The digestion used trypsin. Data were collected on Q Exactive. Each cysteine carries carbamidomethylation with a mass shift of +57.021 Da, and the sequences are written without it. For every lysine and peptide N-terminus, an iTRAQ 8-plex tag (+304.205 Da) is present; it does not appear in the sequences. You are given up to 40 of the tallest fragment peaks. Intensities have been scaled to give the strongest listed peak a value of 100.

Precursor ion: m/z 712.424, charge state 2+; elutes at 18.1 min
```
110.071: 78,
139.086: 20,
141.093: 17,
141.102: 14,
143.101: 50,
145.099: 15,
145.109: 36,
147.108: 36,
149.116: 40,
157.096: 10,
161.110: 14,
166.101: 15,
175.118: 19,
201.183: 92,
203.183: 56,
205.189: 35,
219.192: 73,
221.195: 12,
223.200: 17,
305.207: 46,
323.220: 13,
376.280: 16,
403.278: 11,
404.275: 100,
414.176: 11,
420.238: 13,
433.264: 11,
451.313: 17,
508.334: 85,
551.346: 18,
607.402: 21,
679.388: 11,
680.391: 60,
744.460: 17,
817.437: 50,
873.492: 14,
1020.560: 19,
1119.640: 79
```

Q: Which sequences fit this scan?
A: VFEHVGK
Confidence: firm, 99%
Next best: -

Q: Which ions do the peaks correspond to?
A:
404.275 → b1
508.334 → y2
110.071 → imm(H)
680.391 → b3
817.437 → b4
305.207 → cleaved tag
607.402 → y3
1020.560 → y6
551.346 → b2
744.460 → y4
451.313 → y1
376.280 → a1
873.492 → y5
414.176 → internal-FEH

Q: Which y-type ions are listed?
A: y1, y2, y3, y4, y5 and y6.

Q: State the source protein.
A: Catalase (cat, B9VJF7), residues 98 to 104.